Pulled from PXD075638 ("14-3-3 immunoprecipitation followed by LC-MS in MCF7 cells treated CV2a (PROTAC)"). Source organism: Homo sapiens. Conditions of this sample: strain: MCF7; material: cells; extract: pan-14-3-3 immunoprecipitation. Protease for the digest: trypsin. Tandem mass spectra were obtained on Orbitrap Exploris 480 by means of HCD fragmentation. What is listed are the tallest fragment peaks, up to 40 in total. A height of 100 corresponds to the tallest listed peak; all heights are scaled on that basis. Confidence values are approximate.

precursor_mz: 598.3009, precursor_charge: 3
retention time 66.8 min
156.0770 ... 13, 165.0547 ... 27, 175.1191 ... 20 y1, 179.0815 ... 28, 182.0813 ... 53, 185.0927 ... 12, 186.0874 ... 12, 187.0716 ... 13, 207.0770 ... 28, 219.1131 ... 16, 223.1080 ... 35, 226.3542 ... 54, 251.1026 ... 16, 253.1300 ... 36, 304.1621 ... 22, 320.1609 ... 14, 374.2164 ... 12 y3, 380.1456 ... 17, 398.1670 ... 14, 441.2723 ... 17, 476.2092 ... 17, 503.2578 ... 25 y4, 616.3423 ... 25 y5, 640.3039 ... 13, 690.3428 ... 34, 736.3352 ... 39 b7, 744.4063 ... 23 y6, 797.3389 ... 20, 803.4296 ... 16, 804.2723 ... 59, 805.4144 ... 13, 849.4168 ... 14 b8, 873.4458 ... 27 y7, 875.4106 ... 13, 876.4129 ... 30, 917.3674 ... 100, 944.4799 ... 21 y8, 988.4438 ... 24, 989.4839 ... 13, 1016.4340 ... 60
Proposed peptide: (+43.01)-HGQALGELAEQLEQAR
Confidence: more likely than not, 70%